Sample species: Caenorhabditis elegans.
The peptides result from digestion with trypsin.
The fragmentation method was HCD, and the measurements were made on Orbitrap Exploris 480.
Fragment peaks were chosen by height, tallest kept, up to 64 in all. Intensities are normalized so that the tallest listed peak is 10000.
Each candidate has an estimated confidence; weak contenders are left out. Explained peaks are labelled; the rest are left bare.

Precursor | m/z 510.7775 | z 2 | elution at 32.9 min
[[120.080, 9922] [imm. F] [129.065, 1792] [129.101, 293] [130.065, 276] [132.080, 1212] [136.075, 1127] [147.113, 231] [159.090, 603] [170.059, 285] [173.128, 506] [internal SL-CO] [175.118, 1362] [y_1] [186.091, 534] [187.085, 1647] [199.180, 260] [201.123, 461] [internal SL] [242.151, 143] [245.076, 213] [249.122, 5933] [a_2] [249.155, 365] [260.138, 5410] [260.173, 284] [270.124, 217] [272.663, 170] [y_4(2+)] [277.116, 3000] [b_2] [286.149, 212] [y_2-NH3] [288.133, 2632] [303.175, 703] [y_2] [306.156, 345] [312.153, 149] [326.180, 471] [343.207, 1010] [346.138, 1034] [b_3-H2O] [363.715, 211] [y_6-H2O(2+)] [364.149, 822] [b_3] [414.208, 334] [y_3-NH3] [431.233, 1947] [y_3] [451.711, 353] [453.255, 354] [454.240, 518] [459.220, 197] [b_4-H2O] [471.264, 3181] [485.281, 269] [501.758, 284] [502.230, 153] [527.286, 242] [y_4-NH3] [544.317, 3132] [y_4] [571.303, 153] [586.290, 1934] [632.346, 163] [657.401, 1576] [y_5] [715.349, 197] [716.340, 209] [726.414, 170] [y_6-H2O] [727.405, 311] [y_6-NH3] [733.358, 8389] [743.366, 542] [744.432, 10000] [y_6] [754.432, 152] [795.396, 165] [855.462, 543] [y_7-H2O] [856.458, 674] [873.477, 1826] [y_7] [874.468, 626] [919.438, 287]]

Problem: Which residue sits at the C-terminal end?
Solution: R, that is, arginine.

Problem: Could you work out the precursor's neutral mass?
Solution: From (m/z − 1.00728) × 2 we get 1019.540 Da.

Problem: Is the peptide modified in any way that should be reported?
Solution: None.

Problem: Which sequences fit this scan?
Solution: FESLLQQR [0.99]

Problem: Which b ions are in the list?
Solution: b2 and b3.

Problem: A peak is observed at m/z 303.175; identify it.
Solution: m/z 303.175 is identified as y_2, representing the last 2 residues (QR), charge 1+.

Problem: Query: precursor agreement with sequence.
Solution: That is an error of +0.4 ppm, since the calculated m/z is 510.7773.

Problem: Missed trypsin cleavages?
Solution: It has none.